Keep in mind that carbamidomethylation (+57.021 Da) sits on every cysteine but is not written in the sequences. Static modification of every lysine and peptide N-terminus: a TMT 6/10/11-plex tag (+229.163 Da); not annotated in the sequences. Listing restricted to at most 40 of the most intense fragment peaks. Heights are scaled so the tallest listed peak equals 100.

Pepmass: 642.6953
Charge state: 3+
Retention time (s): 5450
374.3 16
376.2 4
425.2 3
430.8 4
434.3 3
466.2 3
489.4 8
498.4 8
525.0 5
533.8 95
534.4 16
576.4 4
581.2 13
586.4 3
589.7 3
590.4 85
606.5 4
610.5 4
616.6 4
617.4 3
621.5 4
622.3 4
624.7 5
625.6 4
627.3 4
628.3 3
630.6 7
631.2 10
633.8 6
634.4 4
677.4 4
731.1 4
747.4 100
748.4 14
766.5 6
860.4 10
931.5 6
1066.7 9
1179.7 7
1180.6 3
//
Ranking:
1) PTPIQTQAIPAIM(+15.99)SGR (0.90)
Theoretical neutral mass: 1925.0607 Da | Precursor error: +1.7 ppm | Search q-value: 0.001 | Protein: Probable ATP-dependent RNA helicase DDX46 (DDX46, Q7L014) | Precursor neutral mass: 1925.064 Da | Order not fixed by the main ion series: P1-Q5, T6-Q7, P10-I12, M13-R16
Annotation:
* 374.3 = y7^2
* 430.8 = y8^2
* 533.8 = b8^2
* 581.2 = y11^2 or b9-H2O^2
* 590.4 = b9^2
* 731.1 = b12^2
* 747.4 = y7
* 748.4 = y7 isotope
* 766.5 = b5
* 860.4 = y8
* 931.5 = y9
* 1066.7 = b8
* 1179.7 = b9
* 1180.6 = b9 isotope

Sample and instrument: Biological source: Homo sapiens. Conditions of this sample: run type: fraction series; strain: Jurkat; material: cells; health: T-cell acute lymphoblastic leukemia cell line; time: 4 hours; tmt channels: vehicle (DMSO) x3, ALV1 1 µM, ALV2 1 µM; fraction: 3. Proteolysis: trypsin. Fragmentation: CID; instrument: Orbitrap Fusion Lumos. Low-resolution MS/MS; allow 0.5 m/z on fragment masses.